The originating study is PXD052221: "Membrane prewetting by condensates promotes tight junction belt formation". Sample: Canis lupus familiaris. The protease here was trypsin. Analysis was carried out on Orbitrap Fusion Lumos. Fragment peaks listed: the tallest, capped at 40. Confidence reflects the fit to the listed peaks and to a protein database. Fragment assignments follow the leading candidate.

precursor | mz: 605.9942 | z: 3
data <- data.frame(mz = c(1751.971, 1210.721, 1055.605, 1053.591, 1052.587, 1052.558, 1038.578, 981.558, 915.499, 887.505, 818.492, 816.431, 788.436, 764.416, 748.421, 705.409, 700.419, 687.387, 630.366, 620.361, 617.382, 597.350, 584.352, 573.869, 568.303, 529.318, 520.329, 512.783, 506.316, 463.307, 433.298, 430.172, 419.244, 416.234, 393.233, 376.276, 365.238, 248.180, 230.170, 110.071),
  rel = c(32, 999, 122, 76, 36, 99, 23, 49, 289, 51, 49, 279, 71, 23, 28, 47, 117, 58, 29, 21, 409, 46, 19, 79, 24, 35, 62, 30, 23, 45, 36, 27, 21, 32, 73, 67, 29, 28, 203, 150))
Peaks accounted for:
y4: 617.382
b7: 915.499
b6: 816.431
whole tag: 230.170
immonium H: 110.071
y5-64: 700.419
b8: 1052.558
a6: 788.436
y1: 376.276
y3: 520.329
b5: 687.387
a7: 887.505
y2: 433.298
b3: 529.318
b2: 416.234
b4: 630.366
y5: 764.416
Call: [+229.1629]-GEITGEVHM[+15.9949]PSGK[+229.1629]
Estimated probability: 99%
Modifications: a TMT 6/10/11-plex tag on the N-terminus, oxidation on M9 and a TMT 6/10/11-plex tag on K13
Formula: C72[13C]8H132N18[15N]2O25S
Precursor error: +0.3 ppm
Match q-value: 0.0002
Protein's organism: Canis lupus
Precursor neutral mass: 1814.961 Da